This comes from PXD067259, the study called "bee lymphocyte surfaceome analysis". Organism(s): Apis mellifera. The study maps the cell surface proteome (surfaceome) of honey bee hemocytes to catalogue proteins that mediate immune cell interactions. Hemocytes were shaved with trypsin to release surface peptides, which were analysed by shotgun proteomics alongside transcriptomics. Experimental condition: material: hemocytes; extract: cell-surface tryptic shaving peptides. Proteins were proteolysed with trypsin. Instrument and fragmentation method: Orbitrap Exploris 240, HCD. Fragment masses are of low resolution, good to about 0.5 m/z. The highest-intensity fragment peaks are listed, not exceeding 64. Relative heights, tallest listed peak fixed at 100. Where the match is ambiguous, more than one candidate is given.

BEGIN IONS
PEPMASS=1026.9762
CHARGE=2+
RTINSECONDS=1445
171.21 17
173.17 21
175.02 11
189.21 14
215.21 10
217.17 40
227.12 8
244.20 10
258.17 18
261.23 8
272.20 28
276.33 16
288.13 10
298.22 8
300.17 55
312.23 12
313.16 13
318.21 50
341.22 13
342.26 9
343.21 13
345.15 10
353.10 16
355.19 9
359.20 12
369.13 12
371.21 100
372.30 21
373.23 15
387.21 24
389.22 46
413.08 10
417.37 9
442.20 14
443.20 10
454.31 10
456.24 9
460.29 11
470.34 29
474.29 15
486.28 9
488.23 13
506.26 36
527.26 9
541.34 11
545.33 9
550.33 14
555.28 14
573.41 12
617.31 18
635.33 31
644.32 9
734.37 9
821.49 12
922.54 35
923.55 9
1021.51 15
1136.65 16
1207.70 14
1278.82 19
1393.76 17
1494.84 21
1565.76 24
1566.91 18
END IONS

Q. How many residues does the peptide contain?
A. 20 residues long.

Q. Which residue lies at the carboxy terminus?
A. K, that is, lysine.

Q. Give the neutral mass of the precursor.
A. 2051.938 Da, which is the difference m/z − 1.00728 multiplied by 2.

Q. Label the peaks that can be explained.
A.
276.33,y2+ +EK
506.26,y4+ +TE
635.33,y5+ +E
734.37,y6+ +V
821.49,y7+ +S
922.54,y8+ +T
1021.51,y9+ +V
1136.65,y10+ +D
1207.70,y11+ +A
1278.82,y12+ +A
1393.76,y13+ +D
1494.84,y14+ +T
1565.76,y15+ +A
217.17,b2+ +SE
318.21,b3+ +T
389.22,b4+ +A
488.23,b5+ +V
300.17,b3-H2O+
371.21,b4-H2O+
470.34,b5-H2O+
541.34,b6-H2O+
189.21,a2+
460.29,a5+
372.30,b4-H2O+ iso1
923.55,y8+ iso1
1566.91,y15+ iso1

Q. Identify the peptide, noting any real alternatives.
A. SETAVATDAADVTSVETEEK, 0.99

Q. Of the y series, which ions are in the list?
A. y2, y4, y5, y6, y7, y8, y9, y10, y11, y12, y13, y14 and y15.